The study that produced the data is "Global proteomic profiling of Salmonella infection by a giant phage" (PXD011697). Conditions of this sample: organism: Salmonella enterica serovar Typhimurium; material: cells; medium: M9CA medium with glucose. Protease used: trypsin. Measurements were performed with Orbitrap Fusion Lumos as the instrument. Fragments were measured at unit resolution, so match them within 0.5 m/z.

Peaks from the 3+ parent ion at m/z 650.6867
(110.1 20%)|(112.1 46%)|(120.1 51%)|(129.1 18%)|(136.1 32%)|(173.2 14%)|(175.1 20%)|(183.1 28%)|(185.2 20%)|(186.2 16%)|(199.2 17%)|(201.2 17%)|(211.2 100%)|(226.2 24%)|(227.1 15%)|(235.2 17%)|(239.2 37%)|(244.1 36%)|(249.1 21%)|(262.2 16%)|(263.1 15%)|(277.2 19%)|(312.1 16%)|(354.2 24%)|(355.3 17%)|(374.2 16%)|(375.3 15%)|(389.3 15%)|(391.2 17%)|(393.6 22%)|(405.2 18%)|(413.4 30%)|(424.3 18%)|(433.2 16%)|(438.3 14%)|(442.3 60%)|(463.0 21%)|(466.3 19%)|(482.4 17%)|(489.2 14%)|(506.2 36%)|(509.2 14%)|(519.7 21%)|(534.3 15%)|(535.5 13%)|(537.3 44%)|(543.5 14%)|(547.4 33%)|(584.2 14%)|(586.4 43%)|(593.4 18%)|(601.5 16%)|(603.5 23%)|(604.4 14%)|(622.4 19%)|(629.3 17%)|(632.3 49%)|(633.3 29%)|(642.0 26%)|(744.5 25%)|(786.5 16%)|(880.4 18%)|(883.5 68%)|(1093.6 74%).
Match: [+26.0157]-VLDQFDIPLPHDLFVR
Posterior probability: 90%
Other contenders: none
PTMs: an acetaldehyde adduct on the N-terminus
Calculated mass: 1949.0411 Da
Precursor error: -1.4 ppm
Backbone bonds with an ion: 10 of 15
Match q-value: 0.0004
Precursor neutral mass: 1949.038 Da
Order taken from the database: V1-L2, P8-L9, H11-D12, L13-V15
Annotated peaks: 175.1 [y1], 534.3 [y4], 786.5 [y6], 883.5 [y7], 442.3 [y7^2], 1093.6 [y9], 547.4 [y9^2], 239.2 [b2], 354.2 [b3], 482.4 [b4], 629.3 [b5], 744.5 [b6], 632.3 [y5-NH3], 211.2 [a2], 110.1 [imm H], 120.1 [imm F]